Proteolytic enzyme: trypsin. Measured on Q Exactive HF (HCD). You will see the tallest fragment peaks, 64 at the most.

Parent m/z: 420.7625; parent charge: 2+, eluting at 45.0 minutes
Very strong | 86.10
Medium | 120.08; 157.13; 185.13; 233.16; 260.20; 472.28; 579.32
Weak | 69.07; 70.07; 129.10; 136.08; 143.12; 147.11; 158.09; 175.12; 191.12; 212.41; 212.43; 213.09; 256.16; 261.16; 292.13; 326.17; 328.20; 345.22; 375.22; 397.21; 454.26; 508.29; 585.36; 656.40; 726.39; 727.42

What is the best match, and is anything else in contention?
IAALPDLK
Assignment confidence: high

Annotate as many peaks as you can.
- immonium P, 70.07
- immonium L/I, 86.10
- y1-H2O, 129.10
- y1, 147.11
- a2, 157.13
- b2, 185.13
- internal PD, 213.09
- b3, 256.16
- y2, 260.20
- internal LPD, 326.17
- y3, 375.22
- internal ALPD, 397.21
- y4-H2O, 454.26
- y4, 472.28
- y5, 585.36
- y6, 656.40
Further peaks fit a co-eluting peptide: IFAYGIR [z=2] - y1 175.12, b2 261.16, y3 345.22, y4 508.29, y5 579.32, y6 726.39